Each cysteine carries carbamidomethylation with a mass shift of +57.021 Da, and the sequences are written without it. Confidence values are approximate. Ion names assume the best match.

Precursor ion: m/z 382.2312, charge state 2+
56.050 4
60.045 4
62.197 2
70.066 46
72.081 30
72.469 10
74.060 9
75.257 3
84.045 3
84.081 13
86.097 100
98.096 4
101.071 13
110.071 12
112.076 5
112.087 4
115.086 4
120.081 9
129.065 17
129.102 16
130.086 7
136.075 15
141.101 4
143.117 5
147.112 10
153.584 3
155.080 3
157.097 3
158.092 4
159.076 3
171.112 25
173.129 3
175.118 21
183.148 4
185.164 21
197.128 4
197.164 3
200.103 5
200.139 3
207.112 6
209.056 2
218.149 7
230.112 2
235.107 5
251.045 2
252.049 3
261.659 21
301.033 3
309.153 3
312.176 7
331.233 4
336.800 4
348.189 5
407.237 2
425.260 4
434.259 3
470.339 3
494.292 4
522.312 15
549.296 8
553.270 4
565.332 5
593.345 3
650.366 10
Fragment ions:
* 175.118 = y1+
* 312.176 = y2+
* 425.260 = y3+
* 522.312 = y4+
* 261.659 = y4++
* 593.345 = y5+
* 650.366 = y6+
* 171.112 = b2+
* 158.092 = y1-NH3+
* 143.117 = a2+
* 101.071 = internal GA-CO
* 129.065 = internal GA
* 70.066 = immonium P
* 86.097 = immonium L/I
* 110.071 = immonium H
* 112.087 = immonium R-NH3
Top candidate: LGAPLHR, probability 99%
PTMs: none | Formula: C34H58N12O8 | Calculated monoisotopic mass: 762.4501 Da | Error: -2.9 ppm | Share of listed intensity explained: 52% | Bond coverage: 6 of 6 | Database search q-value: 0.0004 | Order not fixed by the main ion series: none

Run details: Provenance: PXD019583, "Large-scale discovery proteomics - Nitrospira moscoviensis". Sample source (organism): Nitrospira moscoviensis. Experimental condition: run type: fraction series; strain: M-1; genome: NZ_CP011801.1; material: cells; medium: NOB mineral salts medium with nitrite; setting: membrane bioreactor, steady state; extract: soluble protein fraction, high pH reversed-phase fractionated; fraction: high pH fraction 3. Digestion: trypsin. The experiment used Q Exactive as its mass spectrometer.